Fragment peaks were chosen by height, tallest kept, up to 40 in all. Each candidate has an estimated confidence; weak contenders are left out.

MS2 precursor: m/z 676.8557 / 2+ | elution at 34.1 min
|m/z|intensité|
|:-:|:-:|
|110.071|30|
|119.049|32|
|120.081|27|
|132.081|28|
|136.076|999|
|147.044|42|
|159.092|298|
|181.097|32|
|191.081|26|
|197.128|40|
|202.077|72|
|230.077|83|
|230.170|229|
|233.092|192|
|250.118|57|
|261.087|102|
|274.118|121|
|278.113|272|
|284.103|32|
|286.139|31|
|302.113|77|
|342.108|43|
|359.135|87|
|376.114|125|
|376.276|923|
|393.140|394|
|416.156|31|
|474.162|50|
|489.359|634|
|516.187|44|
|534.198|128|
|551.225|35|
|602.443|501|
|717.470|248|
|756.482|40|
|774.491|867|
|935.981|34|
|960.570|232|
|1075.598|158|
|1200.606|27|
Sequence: YNDWGDLIK[+229.1629] (confidence 0.99)
Elemental formula: C60[13C]4H94N13[15N]O18; Calculated monoisotopic mass: 1351.6975 Da; Precursor mass error: -0.5 ppm; Intensity explained: 88%; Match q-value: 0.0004; Measured neutral mass: 1351.697 Da
Ion assignments: 136.08 Imm-Y | 159.09 Imm-W | 230.08 int(ND) | 230.17 cleaved tag | 250.12 a2 | 261.09 b2-NH3 | 274.12 int(DW-CO) | 278.11 b2 | 286.14 int(GDL) | 302.11 int(DW) | 359.14 int(DWG) | 376.11 b3-NH3 | 376.28 y1 | 393.14 b3 | 416.16 int(NDW) | 474.16 int(DWGD) | 489.36 y2 | 602.44 y3 | 717.47 y4 | 756.48 y5-H2O | 774.49 y5 | 960.57 y6 | 1075.60 y7

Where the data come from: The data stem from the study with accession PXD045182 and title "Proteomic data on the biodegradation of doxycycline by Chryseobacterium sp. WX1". The sample material stems from Chryseobacterium sp. P567. Conditions of this sample: strain: WX1; material: cells; time: 24 h; medium: doxycycline degradation medium. Digestion protease: trypsin. Fragmentation: HCD; instrument: Orbitrap Exploris 480.